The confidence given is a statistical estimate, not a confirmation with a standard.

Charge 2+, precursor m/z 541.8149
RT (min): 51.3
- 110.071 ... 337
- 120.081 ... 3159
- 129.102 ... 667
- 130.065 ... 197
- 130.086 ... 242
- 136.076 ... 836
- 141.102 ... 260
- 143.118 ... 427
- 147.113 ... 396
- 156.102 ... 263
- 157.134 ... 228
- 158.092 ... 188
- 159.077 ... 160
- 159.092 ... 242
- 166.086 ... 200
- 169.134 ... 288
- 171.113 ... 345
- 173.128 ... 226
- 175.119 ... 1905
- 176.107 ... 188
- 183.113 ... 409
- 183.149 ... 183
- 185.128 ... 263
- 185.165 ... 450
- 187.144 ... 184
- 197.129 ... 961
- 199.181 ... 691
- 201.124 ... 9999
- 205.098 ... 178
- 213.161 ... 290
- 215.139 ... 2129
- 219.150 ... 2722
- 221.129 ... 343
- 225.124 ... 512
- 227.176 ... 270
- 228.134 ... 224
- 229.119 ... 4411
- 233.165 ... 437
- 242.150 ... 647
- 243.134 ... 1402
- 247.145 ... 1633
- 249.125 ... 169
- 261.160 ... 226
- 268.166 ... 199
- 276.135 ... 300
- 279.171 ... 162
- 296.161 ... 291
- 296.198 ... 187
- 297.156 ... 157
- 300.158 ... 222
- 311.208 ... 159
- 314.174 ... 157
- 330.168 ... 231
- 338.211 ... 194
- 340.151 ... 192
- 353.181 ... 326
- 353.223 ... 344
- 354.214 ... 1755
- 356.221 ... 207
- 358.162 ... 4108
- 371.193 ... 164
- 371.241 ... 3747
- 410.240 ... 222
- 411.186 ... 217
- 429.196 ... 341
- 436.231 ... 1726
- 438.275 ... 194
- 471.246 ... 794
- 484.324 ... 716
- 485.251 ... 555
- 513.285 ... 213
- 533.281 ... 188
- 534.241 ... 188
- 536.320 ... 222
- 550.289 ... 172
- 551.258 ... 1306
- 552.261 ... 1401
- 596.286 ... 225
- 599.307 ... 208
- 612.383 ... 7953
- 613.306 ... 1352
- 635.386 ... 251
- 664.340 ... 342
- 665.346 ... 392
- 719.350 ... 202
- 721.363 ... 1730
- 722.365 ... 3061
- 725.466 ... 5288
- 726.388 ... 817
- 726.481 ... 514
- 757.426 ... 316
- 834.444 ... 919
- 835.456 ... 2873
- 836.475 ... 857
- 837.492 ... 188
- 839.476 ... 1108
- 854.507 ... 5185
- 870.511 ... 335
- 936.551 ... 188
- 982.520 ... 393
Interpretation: DIELAGLPVR [0.99]
Theoretical neutral mass: 1081.6132 Da | Backbone bonds with an ion: 6 of 9 | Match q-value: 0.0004
Peak labels: 201.124 is a2 | 612.383 is y6 | 725.466 is y7 | 854.507 is y8 | 229.119 is b2 | 358.162 is b3 | 371.241 is y3 | 215.139 is internal-IE-CO | 175.119 is y1 | 354.214 is y3-NH3 | 243.134 is internal-IE | 197.129 is internal-PV | 471.246 is b4 | 484.324 is y4 | 242.150 is internal-LAG | 225.124 is internal-IE-H2O | 143.118 is internal-GL-CO | 171.113 is internal-GL | 296.161 is internal-ELA-H2O | 169.134 is internal-PV-CO | 185.128 is internal-LA | 330.168 is a3 | 157.134 is internal-LA-CO | 599.307 is b6 | 356.221 is internal-IEL | 268.166 is internal-GLP | 340.151 is b3-H2O | 158.092 is y1-NH3 | 371.193 is internal-ELAG | 314.174 is internal-ELA

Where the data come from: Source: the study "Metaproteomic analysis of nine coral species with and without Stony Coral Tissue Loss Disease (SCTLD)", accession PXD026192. Sample details: organism: Meandrina meandrites; material: coral nubbin (tissue with skeleton). Peptides were produced with trypsin as the protease. The instrument was Orbitrap Fusion Lumos.